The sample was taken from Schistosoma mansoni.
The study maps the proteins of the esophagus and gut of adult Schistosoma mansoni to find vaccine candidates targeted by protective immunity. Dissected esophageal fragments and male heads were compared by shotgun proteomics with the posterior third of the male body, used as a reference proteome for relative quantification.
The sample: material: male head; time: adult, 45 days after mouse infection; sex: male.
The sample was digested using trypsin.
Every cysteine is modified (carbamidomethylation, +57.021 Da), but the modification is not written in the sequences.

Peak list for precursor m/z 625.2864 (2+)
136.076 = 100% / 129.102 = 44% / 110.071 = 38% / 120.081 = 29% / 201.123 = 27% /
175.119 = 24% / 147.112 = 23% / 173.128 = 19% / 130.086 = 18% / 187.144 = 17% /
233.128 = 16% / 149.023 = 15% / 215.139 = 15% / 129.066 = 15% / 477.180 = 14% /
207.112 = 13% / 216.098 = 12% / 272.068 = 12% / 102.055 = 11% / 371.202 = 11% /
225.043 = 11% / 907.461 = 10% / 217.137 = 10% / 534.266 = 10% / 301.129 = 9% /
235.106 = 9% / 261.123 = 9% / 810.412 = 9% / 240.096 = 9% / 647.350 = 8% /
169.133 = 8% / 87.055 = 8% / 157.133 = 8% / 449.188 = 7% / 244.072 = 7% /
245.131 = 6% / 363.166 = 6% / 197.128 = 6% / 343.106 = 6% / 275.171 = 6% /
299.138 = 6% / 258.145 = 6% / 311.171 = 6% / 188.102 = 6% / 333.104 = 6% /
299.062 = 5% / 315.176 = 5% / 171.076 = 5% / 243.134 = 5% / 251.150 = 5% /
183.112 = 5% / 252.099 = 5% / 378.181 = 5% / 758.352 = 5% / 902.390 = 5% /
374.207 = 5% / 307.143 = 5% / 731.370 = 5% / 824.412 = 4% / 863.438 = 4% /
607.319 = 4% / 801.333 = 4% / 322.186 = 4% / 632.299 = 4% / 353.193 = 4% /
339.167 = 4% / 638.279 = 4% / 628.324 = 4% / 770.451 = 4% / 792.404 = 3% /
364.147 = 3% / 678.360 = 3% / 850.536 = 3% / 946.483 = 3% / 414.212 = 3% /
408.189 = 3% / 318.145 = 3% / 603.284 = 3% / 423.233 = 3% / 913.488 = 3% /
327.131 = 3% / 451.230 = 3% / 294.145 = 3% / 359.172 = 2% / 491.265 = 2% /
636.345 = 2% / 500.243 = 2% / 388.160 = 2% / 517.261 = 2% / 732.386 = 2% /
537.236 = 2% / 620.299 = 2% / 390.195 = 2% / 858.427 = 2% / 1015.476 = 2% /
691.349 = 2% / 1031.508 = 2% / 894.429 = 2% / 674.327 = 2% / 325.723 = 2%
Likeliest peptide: (-17.03)-QCAPYIYHSK
Certainty: 0.99
Modifications: cyclisation to pyroglutamate on the N-terminus; Chemical formula: C57H80N14O16S; Theoretical neutral mass: 1248.5597 Da; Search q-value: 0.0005; Neutral mass: 1248.558 Da
Assignments: imm H (110.071) | y1-H2O (129.102) | y1-NH3 (130.086) | imm Y (136.076) | y1 (147.112) | a2 (244.072) | b2 (272.068) | y5-H2O++ (315.176) | b3 (343.106) | y3-H2O (353.193) | y3 (371.202) | internal-PYI (374.207) | internal-YHS (388.160) | internal-IYH (414.212) | y4 (534.266) | y5 (647.350) | internal-PYIYH (674.327) | y6-H2O (792.404) | y6 (810.412) | y7 (907.461)
Likely interfering peptide: DGYTALHIACK, 2+, precursor 624.81. Ions: y2 (307.143) | y3 (378.181) | y4 (491.265) | y5 (628.324) | y8 (913.488)